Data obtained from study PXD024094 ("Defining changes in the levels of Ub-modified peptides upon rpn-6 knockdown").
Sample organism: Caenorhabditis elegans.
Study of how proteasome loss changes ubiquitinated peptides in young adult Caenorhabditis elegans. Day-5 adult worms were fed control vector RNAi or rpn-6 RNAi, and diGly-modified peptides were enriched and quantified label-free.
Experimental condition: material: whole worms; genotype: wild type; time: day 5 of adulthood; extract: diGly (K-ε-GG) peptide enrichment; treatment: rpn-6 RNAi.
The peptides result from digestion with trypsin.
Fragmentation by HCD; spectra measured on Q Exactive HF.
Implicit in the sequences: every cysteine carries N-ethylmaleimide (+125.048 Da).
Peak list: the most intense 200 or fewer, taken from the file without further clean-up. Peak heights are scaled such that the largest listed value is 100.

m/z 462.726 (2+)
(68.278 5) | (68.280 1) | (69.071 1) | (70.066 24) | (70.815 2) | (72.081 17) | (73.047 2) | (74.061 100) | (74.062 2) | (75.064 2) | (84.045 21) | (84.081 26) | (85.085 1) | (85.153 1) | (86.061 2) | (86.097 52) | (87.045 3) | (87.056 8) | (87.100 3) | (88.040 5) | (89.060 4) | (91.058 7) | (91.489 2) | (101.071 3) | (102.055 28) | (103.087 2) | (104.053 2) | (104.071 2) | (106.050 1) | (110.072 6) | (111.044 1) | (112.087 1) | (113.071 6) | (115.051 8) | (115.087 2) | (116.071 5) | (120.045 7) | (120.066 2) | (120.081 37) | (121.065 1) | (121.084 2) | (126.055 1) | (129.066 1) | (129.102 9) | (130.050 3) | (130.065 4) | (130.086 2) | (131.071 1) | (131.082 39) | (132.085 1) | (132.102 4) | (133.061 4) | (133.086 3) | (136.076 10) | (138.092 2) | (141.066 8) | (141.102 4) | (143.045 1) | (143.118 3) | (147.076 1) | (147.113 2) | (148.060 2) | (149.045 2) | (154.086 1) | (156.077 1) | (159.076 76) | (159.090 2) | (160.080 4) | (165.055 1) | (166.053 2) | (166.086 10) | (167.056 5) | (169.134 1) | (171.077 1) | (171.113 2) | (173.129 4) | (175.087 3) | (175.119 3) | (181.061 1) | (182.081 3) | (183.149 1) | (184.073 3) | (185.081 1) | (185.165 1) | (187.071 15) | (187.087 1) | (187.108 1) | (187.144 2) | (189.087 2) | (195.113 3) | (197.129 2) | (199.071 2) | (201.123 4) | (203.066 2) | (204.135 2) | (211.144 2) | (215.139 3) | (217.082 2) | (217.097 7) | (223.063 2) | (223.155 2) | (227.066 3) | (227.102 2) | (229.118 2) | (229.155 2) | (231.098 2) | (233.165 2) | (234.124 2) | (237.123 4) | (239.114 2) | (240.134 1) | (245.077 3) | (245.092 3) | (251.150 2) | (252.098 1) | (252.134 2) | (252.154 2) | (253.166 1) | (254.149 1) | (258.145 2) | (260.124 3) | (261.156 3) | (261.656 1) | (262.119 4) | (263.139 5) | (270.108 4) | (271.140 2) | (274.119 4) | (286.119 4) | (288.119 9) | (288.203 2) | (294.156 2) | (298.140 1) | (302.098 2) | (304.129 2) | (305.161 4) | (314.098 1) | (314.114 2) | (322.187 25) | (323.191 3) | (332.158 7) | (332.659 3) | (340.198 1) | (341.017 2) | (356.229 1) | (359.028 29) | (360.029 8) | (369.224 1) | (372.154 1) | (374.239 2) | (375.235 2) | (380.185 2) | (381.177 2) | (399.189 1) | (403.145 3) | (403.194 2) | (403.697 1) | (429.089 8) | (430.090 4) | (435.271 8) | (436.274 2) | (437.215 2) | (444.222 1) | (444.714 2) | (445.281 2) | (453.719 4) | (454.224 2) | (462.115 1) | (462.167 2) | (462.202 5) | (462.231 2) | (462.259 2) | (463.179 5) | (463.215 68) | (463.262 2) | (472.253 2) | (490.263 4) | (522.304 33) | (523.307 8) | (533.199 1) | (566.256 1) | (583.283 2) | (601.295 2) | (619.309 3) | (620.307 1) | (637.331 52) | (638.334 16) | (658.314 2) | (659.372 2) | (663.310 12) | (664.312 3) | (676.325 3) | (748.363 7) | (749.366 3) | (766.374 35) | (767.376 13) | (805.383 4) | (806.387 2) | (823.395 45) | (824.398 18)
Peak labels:
- y1 +F, 166.09
- y2 +R, 322.19
- y3 +I, 435.27
- y4 +S, 522.30
- y5 +D, 637.33
- y6 +E, 766.37
- y7 +G, 823.40
- b2 +TG, 159.08
- b3 +E, 288.12
- b4 +D, 403.15
- b7^2 +SIR, 380.19
- y2-NH3, 305.16
- y6-H2O, 748.36
- y7-H2O, 805.38
- y7-H2O^2, 403.19
- b2-H2O, 141.07
- b3-H2O, 270.11
- a1, 74.06
- a2, 131.08
- a3, 260.12
- p-H2O^2, 453.72
- int SI-CO, 173.13
- int GE, 187.07
- int SI, 201.12
- int DS, 203.07
- int ED-CO, 217.08
- int ED-H2O, 227.07
- int ED, 245.08
- int GED, 302.10
- int DSIR, 472.25
- imm. E-H2O, 84.05
- imm. L/I, 86.10
- imm. D, 88.04
- imm. E, 102.06
- imm. R-NH3, 112.09
- imm. F, 120.08
- a1+i, 75.06
- imm. L/I+i, 87.10
- imm. F+i, 121.08
- a2+i, 132.09
- b2+i, 160.08
- y2+i, 323.19
- y7-H2O^2+i, 403.70
- y3+i, 436.27
- p-H2O^2+i, 454.22
- y4+i, 523.31
- y5+i, 638.33
- y6-H2O+i, 749.37
- y6+i, 767.38
- y7-H2O+i, 806.39
- y7+i, 824.40
Putative IDs:
- TGEDSIRF (confidence 99%)
Modified residues: none; Calculated monoisotopic mass: 923.4349 Da; Intensity explained: 57%; Protein's organism: Caenorhabditis elegans; Precursor neutral mass: 923.437 Da; Stretches of unproven order: none